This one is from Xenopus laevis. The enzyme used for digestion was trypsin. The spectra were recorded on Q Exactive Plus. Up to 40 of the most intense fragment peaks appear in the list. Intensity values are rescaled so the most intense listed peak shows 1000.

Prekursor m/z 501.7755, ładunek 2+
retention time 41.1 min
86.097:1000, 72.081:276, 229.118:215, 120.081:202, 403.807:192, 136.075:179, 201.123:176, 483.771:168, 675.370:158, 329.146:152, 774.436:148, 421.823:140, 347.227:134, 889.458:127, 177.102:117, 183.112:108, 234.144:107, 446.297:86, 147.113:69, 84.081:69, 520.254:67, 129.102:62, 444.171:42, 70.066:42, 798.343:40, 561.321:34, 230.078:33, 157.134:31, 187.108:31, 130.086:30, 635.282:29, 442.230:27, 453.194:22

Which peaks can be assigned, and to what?
72.081: imm V
84.081: imm K-NH3
86.097: imm L/I
129.102: y1-H2O
130.086: y1-NH3
147.113: y1
201.123: a2
229.118: b2
230.078: ND internal
234.144: y2
329.146: DVN internal
347.227: y3
442.230: b4
444.171: DVND internal
446.297: y4
561.321: y5
675.370: y6
774.436: y7
889.458: y8

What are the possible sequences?
LDVNDVLSK
Posterior probability: 99%

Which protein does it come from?
TBC1 domain family member 15 (tbc1d15.S, A0A8J0UXU8), residues 579 to 587; it is shared, with other genes numbering 2.

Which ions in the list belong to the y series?
y1, y2, y3, y4, y5, y6, y7 and y8.

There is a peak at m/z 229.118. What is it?
The peak at m/z 229.118 is b2: the first 2 residues (LD), charge 1+.